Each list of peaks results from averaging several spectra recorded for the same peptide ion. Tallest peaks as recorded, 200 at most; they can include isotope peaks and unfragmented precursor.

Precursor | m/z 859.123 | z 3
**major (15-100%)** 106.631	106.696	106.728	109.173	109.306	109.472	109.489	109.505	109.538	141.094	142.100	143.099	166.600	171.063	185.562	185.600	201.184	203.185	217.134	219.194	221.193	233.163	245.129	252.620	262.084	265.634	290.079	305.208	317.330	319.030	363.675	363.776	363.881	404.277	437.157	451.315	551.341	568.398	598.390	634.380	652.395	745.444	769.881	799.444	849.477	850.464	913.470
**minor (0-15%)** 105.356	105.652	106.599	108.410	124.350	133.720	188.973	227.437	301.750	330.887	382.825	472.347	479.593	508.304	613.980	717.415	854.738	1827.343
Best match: (itraq8)-VFTM(ox)NLSAPFIC(cam)EFFK(itraq8)
Chance of being right: 99%
Modified residues: an iTRAQ 8-plex tag on the N-terminus, oxidation on M4, carbamidomethylation on C12 and an iTRAQ 8-plex tag on K16 | Calculated monoisotopic mass: 2574.3476 Da | Intensity explained: 22% | Stretches of unproven order: L6-E13
Annotated peaks:
404.277 b1
451.315 y1
551.341 b2
913.470 b5
634.380 b3-H2O
598.390 y2
745.444 y3
652.395 b3
849.477 b5-CH4SO
305.208 tag ion
799.444 b4

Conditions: Sample organism: Arabidopsis thaliana. Frag. method: HCD.